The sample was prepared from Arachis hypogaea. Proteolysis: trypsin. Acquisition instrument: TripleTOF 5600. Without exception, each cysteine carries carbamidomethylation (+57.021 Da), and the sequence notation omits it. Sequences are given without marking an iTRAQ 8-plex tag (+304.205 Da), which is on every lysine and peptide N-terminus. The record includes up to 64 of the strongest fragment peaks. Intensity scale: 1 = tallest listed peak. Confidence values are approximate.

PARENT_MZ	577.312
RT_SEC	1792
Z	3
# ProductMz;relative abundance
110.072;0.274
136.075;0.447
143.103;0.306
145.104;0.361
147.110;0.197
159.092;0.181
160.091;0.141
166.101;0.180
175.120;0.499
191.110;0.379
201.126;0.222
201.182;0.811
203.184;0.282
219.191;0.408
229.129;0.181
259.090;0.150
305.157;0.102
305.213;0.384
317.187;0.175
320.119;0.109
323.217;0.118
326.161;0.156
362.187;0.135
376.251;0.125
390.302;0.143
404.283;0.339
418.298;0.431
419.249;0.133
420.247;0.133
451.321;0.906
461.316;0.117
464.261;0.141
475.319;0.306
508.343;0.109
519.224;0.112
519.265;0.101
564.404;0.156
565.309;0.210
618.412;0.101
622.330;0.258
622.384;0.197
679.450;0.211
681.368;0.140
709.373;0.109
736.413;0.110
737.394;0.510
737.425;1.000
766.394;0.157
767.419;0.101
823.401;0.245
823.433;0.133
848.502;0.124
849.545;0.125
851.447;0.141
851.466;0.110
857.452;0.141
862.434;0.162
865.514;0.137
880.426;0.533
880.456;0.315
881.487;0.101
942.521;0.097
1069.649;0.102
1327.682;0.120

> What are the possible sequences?
  IGFDIGGGSGTFAAR	99%

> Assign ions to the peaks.
737.425: b4, 880.426: y10, 175.120: y1, 418.298: b1, 305.213: cleaved tag, 475.319: b2, 622.330: y6, 823.401: y9, 565.309: y5, 622.384: b3, 229.129: y2-NH3, 317.187: y3, 862.434: y10-H2O, 766.394: y8, 390.302: a1, 464.261: y4, 709.373: y7